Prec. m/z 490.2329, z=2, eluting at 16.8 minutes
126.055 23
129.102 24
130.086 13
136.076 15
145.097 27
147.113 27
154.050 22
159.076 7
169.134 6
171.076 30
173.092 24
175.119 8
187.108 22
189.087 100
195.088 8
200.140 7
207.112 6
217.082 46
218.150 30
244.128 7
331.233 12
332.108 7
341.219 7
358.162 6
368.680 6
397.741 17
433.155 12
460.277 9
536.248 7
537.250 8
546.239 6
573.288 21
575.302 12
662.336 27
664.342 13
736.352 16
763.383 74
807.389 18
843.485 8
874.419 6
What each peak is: 129.102: y1-H2O, 130.086: y1-NH3, 147.113: y1, 189.087: a2, 200.140: y2-H2O, 217.082: b2, 218.150: y2, 331.233: y3, 332.108: SDE internal, 358.162: DEL internal, 433.155: ETSD internal, 460.277: y4, 575.302: y5, 662.336: y6, 763.383: y7, 874.419: y8-H2O
Leading candidate: SETSDELAK
Confidence: confident, 99%
Monoisotopic mass: 978.4506 Da
Mass error: +0.7 ppm
Bonds covered: 7 of 8
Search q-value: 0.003

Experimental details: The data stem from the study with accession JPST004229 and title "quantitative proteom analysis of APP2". The sample derives from Arabidopsis thaliana. The study examines how Rubisco large subunit (RbcL) in Arabidopsis is processed at its N-terminus by chloroplast aminopeptidases (MetAP1C, AMPP2) and the acetyltransferase GNAT7. It asks how disrupting this pathway affects Rubisco assembly, stimulation and stability. This dataset is a quantitative proteome analysis related to AMPP2. Protein cleavage by trypsin. Recorded with HCD fragmentation (instrument: Orbitrap Exploris 480).